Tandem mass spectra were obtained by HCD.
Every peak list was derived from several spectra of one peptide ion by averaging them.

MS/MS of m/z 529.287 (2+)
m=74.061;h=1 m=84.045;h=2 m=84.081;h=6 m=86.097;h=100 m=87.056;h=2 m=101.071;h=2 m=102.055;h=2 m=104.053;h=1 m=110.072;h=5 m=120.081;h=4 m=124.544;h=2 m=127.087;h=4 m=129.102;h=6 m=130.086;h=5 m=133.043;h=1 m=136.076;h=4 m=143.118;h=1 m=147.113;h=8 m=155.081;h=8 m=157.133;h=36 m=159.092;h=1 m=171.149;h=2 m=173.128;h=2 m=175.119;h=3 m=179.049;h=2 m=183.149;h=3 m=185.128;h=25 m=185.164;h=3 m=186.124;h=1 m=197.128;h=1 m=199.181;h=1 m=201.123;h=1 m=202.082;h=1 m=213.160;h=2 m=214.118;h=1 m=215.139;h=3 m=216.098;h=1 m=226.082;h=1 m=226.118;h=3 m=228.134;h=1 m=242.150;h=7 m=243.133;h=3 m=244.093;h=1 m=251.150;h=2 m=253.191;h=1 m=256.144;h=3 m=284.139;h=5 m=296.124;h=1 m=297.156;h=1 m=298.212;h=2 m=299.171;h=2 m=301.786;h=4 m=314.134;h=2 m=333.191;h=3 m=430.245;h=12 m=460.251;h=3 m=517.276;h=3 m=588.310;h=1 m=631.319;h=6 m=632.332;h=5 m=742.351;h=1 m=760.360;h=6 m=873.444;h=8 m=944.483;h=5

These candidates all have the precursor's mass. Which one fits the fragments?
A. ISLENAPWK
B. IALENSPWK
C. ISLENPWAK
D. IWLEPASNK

B, i.e. IALENSPWK.

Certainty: almost certain
Annotated peaks:
147.11	y1 +K
333.19	y2 +W
430.25	y3 +P
517.28	y4 +S
631.32	y5 +N
760.36	y6 +E
873.44	y7 +L
944.48	y8 +A
185.13	b2 +IA
298.21	b3 +L
129.10	y1-H2O
130.09	y1-NH3
742.35	y6-H2O
157.13	a2
202.08	NS internal
215.14	LE-CO internal
216.10	EN-CO internal
226.08	EN-H2O internal
243.13	LE internal
244.09	EN internal
256.14	PW-CO internal
284.14	PW internal
84.05	imm E-H2O
84.08	imm K-NH3
86.10	imm L/I
87.06	imm N
102.06	imm E
159.09	imm W